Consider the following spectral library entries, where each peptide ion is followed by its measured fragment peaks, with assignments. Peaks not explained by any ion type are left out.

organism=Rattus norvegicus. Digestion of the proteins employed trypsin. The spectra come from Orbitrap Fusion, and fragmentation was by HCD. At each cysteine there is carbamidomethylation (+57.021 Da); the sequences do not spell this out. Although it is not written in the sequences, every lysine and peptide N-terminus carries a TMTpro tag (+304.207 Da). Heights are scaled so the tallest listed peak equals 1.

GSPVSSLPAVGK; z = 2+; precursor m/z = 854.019
169.097 | 0.048 (PA internal)
284.161 | 0.045 (SPV internal)
305.214 | 0.189 (cleaved tag)
362.236 | 0.201 (b1)
421.273 | 0.120 (a2)
449.268 | 0.506 (b2)
451.320 | 0.275 (y1)
508.341 | 0.517 (y2)
607.410 | 0.200 (y3)
617.394 | 0.140 (a4)
645.389 | 0.260 (b4)
678.446 | 0.064 (y4)
732.421 | 0.161 (b5)
775.499 | 1.000 (y5)
791.458 | 0.063 (a6)
801.442 | 0.228 (b6-H2O)
819.452 | 0.348 (b6)
845.012 | 0.050 (precursor-H2O(2+))
888.583 | 0.085 (y6)
904.541 | 0.144 (a7)
914.526 | 0.236 (b7-H2O)
932.536 | 0.440 (b7)
975.614 | 0.075 (y7)
1062.647 | 0.091 (y8)
1100.626 | 0.124 (b9)
1199.694 | 0.095 (b10)
1258.768 | 0.079 (y10)
Match confidence: confident